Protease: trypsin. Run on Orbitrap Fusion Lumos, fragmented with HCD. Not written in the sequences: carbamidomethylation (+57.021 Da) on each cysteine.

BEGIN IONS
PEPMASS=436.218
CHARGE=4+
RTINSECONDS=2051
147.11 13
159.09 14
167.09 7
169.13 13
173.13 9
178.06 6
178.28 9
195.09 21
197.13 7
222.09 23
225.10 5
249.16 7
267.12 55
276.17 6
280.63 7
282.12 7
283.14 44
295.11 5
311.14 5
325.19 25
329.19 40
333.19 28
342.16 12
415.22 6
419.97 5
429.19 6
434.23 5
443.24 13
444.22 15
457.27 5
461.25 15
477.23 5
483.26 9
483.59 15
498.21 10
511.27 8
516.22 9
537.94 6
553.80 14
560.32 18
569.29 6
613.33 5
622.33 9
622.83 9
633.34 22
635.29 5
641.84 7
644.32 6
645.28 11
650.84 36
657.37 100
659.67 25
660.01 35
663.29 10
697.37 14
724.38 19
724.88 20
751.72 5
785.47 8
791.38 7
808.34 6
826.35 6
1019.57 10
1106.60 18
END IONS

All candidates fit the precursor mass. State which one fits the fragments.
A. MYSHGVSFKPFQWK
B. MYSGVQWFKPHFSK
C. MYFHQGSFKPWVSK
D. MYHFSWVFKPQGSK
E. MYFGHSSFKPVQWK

E (MYFGHSSFKPVQWK).

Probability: 99%
Matched peaks: 147.11 y1 | 159.09 W immonium | 167.09 internal GH-CO | 169.13 internal PV-CO | 195.09 internal GH | 197.13 internal PV | 225.10 internal HS | 267.12 a2 | 276.17 internal FK | 282.12 internal GHS | 283.14 internal YF-CO | 295.11 b2 | 311.14 internal YF | 325.19 internal PVQ | 329.19 y5^2+ | 333.19 y2 | 342.16 internal FGH | 415.22 y10^3+ | 429.19 internal FGHS | 434.23 y11^3+ | 443.24 y3-H2O | 444.22 y3-NH3 | 461.25 y3 | 483.26 y12^3+ | 483.59 y12^3+ 13C | 511.27 internal PVQW | 553.80 y9^2+ | 560.32 y4 | 613.33 y10-H2O^2+ | 622.33 y10^2+ | 622.83 y10^2+ 13C | 641.84 y11-H2O^2+ | 650.84 y11^2+ | 657.37 y5 | 724.38 y12^2+ | 724.88 y12^2+ 13C | 785.47 y6 | 1019.57 y8 | 1106.60 y9